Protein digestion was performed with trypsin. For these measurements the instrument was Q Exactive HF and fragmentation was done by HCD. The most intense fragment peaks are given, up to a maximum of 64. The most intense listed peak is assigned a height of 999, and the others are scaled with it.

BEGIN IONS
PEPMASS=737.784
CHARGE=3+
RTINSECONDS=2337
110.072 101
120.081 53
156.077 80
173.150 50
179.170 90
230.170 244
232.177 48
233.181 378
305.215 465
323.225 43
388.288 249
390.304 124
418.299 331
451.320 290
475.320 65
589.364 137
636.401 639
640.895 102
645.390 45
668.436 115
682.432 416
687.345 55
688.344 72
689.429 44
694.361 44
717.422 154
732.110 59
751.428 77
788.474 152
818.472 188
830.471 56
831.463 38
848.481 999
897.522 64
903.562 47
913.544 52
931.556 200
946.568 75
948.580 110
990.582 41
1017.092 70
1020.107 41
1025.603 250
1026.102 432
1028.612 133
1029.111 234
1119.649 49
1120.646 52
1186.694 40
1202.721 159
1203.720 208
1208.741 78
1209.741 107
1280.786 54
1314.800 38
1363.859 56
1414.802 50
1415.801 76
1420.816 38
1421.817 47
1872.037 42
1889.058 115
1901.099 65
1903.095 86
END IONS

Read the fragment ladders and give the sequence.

A precursor at m/z 737.784 with charge 3+ means a neutral mass of 2210.330 Da.

y ladder as read from the C-terminus, with water plus a proton (19.018) as the base:
y1 451.320: +432.302 = K(+304.21)
y3 636.401: +185.081 = a gap, perhaps A + N, or G + Q
y4 751.428: +115.027 = D
y5 848.481: +97.053 = P
y6 1280.786: +432.305 = K(+304.21)
MH+ - last y ion: 930.55 = an unread stretch

The b-ion series, read from the N-terminus, with a start of 1.007 (one proton):
b1 418.299: +417.292 = L/I with the terminal +304.21
b2 475.320: +57.021 = G
b3 589.364: +114.044 = N
b4 717.422: +128.058 = Q
b5 818.472: +101.050 = T
b6 931.556: +113.084 = L/I
b7 1363.859: +432.303 = K(+304.21)

So far the sequence reads (tmtpro)-LGNQTLK(tmtpro)PD[185.081]K(tmtpro), with masses in place of the unread parts. Read L as L or I.

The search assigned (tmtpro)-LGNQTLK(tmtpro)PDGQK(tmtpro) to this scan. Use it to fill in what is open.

Gap 185.081 -> GQ (185.080)
Peptide mass: 2210.320 Da (calculated).

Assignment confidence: 99%
Fragment annotation: 305.215: whole tag | 390.304: a1 | 418.299: b1 | 451.320: y1 | 475.320: b2 | 589.364: b3 | 636.401: y3 | 640.895: y6²⁺ | 645.390: internal-K(tmtpro)PD | 682.432: b7²⁺ | 689.429: a4 | 717.422: b4 | 732.110: prec-NH3³⁺ | 751.428: y4 | 788.474: b9²⁺ | 818.472: b5 | 830.471: y5-H2O | 848.481: y5 | 897.522: y11²⁺ | 903.562: a6 | 913.544: b6-H2O | 931.556: b6 | 1280.786: y6 | 1363.859: b7